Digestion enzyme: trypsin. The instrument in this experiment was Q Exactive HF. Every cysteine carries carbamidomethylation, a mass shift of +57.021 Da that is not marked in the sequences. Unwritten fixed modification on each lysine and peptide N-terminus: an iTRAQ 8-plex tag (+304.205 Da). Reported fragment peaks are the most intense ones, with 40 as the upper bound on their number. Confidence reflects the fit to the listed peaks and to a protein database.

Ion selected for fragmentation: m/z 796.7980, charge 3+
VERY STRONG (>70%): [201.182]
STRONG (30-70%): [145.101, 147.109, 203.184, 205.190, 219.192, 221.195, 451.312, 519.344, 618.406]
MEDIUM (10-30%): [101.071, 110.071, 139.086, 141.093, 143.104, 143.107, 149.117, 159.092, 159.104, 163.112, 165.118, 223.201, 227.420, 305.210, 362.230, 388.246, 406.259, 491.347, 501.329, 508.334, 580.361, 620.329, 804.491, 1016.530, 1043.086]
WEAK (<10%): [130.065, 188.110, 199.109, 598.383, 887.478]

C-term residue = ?
Lysine (K)

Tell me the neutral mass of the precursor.
It is 2387.372 Da, since (m/z − 1.00728) × 3 gives that value.

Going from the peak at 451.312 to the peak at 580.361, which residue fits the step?
The separation is 129.049, consistent with glutamate (E) at residue mass 129.043.

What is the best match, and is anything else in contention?
TLVWSEKEQVEK, probability 99%

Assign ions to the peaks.
m/z 451.312: y1
m/z 618.406: b3
m/z 519.344: b2
m/z 406.259: b1
m/z 305.210: tag ion
m/z 159.092: W immonium
m/z 580.361: y2
m/z 101.071: Q immonium
m/z 804.491: b4
m/z 491.347: a2
m/z 501.329: b2-H2O